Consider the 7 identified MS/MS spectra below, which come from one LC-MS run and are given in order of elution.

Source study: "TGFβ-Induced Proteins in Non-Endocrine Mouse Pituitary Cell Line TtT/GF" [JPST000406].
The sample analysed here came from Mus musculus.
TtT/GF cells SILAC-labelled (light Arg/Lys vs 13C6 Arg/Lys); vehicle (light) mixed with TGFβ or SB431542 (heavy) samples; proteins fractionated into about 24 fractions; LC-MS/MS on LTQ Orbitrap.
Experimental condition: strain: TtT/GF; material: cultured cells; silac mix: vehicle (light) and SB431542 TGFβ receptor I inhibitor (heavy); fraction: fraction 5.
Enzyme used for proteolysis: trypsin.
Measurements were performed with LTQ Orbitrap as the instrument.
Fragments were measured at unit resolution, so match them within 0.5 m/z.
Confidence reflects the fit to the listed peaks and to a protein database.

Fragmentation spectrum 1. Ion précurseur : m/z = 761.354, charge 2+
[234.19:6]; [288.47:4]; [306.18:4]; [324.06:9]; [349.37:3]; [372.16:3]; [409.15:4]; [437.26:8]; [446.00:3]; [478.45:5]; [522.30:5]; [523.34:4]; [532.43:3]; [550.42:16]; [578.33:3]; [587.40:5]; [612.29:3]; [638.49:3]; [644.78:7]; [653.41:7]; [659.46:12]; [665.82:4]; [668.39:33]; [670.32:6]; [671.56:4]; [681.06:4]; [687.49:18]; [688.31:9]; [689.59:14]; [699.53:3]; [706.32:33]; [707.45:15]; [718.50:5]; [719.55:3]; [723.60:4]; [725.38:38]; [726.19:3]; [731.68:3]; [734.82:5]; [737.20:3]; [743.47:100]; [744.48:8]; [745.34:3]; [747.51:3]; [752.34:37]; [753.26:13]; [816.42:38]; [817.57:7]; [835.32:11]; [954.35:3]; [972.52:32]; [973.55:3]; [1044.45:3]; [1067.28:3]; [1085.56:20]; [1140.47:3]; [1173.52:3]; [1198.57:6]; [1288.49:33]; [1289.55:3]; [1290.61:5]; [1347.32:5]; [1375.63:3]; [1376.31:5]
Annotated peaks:
mz,ion
234.19,y2
306.18,b3-H2O
324.06,b3
437.26,b4
522.30,a5
532.43,b5-H2O
550.42,b5
659.46,y11-H2O²⁺ or a6
668.39,y11²⁺
687.49,b6
706.32,y6
707.45,y6+i
752.34,p-H2O²⁺
816.42,b7
817.57,b7+i
835.32,y7
954.35,y8-H2O
972.52,y8
973.55,y8+i
1044.45,b9
1085.56,y9
1173.52,b10
1198.57,y10
1288.49,b11
1289.55,b11+i
1375.63,b12
Proposed sequence: GEHLLHEPMEDSK, near certain
Elemental formula: C64H100N18O23S | Monoisotopic mass: 1520.6929 Da | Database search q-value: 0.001 | Observed mass: 1520.693 Da

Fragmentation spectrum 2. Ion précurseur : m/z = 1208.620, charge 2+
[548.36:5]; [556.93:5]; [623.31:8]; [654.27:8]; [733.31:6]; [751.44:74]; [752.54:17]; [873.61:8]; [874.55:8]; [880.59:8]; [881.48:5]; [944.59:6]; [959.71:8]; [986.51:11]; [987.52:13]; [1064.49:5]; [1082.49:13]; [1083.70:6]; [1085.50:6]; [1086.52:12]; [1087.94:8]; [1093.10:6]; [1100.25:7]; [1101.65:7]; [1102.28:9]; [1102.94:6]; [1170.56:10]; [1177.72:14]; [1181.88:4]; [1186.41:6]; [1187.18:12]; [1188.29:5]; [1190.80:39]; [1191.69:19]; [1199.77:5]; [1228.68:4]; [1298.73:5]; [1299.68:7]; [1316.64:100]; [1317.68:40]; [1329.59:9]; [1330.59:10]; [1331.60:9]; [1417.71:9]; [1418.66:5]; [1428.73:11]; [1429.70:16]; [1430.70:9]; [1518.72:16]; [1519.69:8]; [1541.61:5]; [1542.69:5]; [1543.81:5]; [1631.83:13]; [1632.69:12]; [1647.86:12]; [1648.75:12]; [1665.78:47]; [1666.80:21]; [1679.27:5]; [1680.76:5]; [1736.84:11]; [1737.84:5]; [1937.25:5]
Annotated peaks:
mz,ion
654.27,y6
733.31,y7-H2O
751.44,y7
752.54,y7+i
880.59,y8 or b10-H2O
959.71,y18²⁺
1082.49,b12-H2O
1087.94,y21²⁺
1199.77,p-H2O²⁺
1298.73,y12-H2O
1299.68,y12-NH3
1316.64,y12
1317.68,y12+i
1417.71,y13
1418.66,y13+i
1518.72,y14
1631.83,y15
1632.69,y15+i
1647.86,b17-H2O
1665.78,b17
1666.80,b17+i
Proposed sequence: AAVGVTGNDITTPPNKEPPPSPEK, very likely
Elemental formula: C105H170N28O37 | Monoisotopic mass: 2415.2282 Da | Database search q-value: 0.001 | Observed mass: 2415.225 Da

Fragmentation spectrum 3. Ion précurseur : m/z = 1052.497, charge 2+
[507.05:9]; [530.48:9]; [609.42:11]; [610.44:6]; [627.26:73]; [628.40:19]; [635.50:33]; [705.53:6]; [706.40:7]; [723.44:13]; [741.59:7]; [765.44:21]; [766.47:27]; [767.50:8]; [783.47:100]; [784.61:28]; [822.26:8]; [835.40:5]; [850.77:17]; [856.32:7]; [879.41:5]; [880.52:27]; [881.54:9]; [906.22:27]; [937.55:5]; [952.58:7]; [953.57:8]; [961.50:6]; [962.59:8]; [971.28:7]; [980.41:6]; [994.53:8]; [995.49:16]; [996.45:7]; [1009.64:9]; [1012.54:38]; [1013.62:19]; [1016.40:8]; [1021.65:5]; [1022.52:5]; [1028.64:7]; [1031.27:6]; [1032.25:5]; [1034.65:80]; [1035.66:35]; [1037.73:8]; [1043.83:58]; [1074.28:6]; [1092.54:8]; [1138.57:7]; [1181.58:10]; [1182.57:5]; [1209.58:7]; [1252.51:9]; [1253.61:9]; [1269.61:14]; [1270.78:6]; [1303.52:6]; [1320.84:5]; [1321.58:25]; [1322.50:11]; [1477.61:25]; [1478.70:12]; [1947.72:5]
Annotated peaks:
mz,ion
507.05,y11²⁺
627.26,y7
628.40,y7+i
635.50,y14²⁺
706.40,b6
765.44,y8-H2O
766.47,y8-NH3
767.50,y8-NH3+i
783.47,y8
784.61,y8+i
822.26,y17²⁺
835.40,b7
880.52,y9-H2O
881.54,y9-H2O+i
937.55,y10-H2O
994.53,y11-H2O
995.49,y11-NH3
996.45,y11-NH3+i
1012.54,y11
1013.62,y11+i
1043.83,p-H2O²⁺
1092.54,b10
1181.58,y13-NH3
1182.57,y13-NH3+i
1252.51,y14-NH3
1253.61,y14-NH3+i
1269.61,y14
1270.78,y14+i
1303.52,b13-H2O
1321.58,b13
1322.50,b13+i
1477.61,b14
1478.70,b14+i
Proposed sequence: YLQGMLEAGEGGDRPGSGGPR, near certain
Elemental formula: C87H138N28O31S | Monoisotopic mass: 2102.9804 Da | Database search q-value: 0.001 | Observed mass: 2102.979 Da

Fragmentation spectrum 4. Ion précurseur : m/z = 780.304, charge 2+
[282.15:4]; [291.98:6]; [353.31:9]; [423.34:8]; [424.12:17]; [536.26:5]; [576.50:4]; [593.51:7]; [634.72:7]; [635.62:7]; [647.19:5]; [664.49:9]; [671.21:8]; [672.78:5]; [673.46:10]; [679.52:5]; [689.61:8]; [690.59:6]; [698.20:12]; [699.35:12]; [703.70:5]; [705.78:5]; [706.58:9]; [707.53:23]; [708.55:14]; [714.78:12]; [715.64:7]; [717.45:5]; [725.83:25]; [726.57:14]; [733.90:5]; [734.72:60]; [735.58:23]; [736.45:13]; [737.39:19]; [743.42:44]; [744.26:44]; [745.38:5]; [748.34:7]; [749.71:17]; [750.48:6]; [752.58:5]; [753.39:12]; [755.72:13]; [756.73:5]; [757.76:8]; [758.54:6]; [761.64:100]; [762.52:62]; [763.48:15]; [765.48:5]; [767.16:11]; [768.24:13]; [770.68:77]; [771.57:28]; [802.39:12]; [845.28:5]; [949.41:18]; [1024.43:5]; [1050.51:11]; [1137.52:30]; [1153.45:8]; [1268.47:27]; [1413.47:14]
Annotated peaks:
mz,ion
291.98,b2
423.34,b3
536.26,y4
634.72,y10²⁺
673.46,y5
705.78,y11-H2O²⁺
707.53,b11²⁺
714.78,y11²⁺
802.39,y6
949.41,y7
1024.43,b8
1050.51,y8
1137.52,y9
1153.45,b9
1268.47,y10
1413.47,b11
Proposed sequence: MC(+57.02)MSTFEHEMEK, near certain
Elemental formula: C63H98N16O22S4 | Monoisotopic mass: 1558.5924 Da | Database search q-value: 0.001 | Observed mass: 1558.593 Da

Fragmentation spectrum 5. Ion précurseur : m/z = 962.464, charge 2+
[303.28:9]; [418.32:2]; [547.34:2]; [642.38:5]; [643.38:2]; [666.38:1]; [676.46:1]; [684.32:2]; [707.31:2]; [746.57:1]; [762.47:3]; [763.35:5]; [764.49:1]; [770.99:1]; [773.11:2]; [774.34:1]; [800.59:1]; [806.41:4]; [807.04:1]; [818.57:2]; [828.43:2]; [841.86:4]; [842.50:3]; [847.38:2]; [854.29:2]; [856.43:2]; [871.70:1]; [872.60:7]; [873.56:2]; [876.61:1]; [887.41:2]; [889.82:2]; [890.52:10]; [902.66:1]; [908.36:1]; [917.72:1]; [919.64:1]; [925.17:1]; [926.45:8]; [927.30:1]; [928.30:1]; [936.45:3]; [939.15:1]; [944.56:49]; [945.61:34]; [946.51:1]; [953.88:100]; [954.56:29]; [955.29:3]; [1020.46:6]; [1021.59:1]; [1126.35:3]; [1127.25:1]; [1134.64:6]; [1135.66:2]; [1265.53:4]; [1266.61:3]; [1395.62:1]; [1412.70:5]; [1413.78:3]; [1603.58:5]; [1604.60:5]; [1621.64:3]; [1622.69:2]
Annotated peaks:
mz,ion
303.28,y2
547.34,y4
642.38,b6-NH3
643.38,b6-NH3+i
762.47,a7
763.35,y6
764.49,y6+i
806.41,y14²⁺
841.86,y15²⁺
944.56,b9-NH3
945.61,b9-NH3+i
953.88,p-H2O²⁺
1134.64,y10
1135.66,y10+i
1265.53,y11
1266.61,y11+i
1412.70,y12
1413.78,y12+i
1603.58,b15-H2O
1621.64,b15
1622.69,b15+i
Proposed sequence: QLAAQFMNGSLSEEDKR, near certain
Elemental formula: C80H130N24O29S | Monoisotopic mass: 1922.9156 Da | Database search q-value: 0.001 | Observed mass: 1922.913 Da

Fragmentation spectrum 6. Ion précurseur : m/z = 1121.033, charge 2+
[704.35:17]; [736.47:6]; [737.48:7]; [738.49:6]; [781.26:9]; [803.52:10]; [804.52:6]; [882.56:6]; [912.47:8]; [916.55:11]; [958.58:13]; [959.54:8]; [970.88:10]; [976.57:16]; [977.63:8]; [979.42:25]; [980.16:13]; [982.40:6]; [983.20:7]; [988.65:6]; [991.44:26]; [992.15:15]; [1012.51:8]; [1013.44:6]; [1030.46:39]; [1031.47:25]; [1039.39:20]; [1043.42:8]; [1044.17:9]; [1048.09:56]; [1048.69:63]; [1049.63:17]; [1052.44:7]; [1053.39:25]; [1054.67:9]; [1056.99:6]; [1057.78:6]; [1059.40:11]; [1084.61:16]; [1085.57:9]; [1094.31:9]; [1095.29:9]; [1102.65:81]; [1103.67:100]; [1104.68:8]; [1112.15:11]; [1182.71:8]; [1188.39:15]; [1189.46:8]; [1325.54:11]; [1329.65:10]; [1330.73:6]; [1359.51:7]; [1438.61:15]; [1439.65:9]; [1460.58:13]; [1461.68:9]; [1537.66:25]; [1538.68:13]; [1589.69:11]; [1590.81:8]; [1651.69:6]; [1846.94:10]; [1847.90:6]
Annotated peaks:
mz,ion
704.35,y6
781.26,b7
912.47,b8
916.55,y8
991.44,b17²⁺
1043.42,y18-H2O²⁺
1048.09,b18²⁺
1052.44,y18²⁺
1053.39,y9
1059.40,b9
1112.15,p-H2O²⁺
1188.39,b10
1189.46,b10+i
1325.54,b11
1329.65,y11
1330.73,y11+i
1438.61,b12
1439.65,b12+i
1460.58,y12
1461.68,y12+i
1537.66,b13
1538.68,b13+i
1589.69,y13
1590.81,y13+i
1651.69,b14
1846.94,y16
1847.90,y16+i
Proposed sequence: HEQGSIEMFEHLVNSNELK, near certain
Elemental formula: C96H149N27O33S | Monoisotopic mass: 2240.0532 Da | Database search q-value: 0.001 | Observed mass: 2240.051 Da

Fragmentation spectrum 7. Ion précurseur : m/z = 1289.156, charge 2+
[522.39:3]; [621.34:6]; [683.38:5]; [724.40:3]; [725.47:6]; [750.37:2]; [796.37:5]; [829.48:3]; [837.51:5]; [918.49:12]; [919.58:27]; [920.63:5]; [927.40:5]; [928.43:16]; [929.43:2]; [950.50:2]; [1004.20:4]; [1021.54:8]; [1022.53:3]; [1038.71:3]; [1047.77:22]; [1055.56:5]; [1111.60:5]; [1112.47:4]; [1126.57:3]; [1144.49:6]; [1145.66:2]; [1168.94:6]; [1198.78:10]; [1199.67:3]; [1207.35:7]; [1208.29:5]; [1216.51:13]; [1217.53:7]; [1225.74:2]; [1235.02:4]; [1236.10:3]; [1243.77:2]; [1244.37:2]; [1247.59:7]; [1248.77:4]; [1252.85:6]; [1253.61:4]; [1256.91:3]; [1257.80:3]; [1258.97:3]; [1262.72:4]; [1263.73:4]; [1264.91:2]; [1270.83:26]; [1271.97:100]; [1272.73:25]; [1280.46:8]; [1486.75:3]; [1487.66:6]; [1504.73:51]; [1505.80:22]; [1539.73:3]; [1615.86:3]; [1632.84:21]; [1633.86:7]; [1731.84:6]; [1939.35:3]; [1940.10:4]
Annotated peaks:
mz,ion
522.39,y4
621.34,y5
750.37,y6
829.48,b7-NH3
837.51,y7
927.40,b8-H2O
928.43,b8-NH3
929.43,b8-NH3+i
950.50,y8
1004.20,y17²⁺
1021.54,y9
1022.53,y9+i
1047.77,y18²⁺
1055.56,b9-H2O
1247.59,y11
1248.77,y11+i
1280.46,p-H2O²⁺
1486.75,y13-H2O
1487.66,y13-NH3
1504.73,y13
1505.80,y13+i
1539.73,b13-NH3
1615.86,y14-NH3
1632.84,y14
1633.86,y14+i
1731.84,y15
Proposed sequence: QLLESFQVKPC(+57.02)PEAISEVFNNK, near certain
Elemental formula: C115H181N29O36S | Monoisotopic mass: 2576.2945 Da | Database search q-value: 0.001 | Observed mass: 2576.297 Da